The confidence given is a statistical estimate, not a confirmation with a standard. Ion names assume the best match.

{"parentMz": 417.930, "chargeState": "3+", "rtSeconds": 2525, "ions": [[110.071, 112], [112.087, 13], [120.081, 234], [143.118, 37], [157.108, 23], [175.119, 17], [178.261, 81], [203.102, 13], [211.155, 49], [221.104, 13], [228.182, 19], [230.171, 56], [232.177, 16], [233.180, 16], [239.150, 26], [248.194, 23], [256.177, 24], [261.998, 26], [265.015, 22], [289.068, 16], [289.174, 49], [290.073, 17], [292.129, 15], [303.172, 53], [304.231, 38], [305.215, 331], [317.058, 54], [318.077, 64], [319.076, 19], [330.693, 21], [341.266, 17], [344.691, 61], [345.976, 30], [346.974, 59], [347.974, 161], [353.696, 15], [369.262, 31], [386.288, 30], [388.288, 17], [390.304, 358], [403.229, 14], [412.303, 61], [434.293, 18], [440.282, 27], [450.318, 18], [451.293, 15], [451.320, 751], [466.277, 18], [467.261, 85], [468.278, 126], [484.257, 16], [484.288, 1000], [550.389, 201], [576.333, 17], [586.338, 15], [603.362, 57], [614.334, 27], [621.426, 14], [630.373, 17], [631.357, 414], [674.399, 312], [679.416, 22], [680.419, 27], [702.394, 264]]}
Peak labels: 451.320 y1 +K(tmtpro), 550.389 y2 +V, 621.426 y3 +A, 256.177 b2 +RV, 369.262 b3 +I, 484.288 b4 +D, 631.357 b5 +F, 702.394 b6 +A, 434.293 y1-NH3, 239.150 b2-NH3, 120.081 b2-NH3^2, 466.277 b4-H2O, 467.261 b4-NH3, 614.334 b5-NH3, 228.182 a2, 341.266 a3, 603.362 a5, 674.399 a6, 112.087 imm R-NH3, 305.215 cleaved tag
Best hit: RVIDFAVK(tmtpro) 99%
Bonds covered: 6 of 7; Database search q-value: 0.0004; Order taken from the database: R1-V2

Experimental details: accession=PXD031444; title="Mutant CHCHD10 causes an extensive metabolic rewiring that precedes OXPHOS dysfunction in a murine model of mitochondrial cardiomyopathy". Sample organism: Mus musculus. Conditions of this sample: material: heart. Protease for the digest: trypsin. The fragmentation method was HCD, and the measurements were made on Orbitrap Fusion Lumos.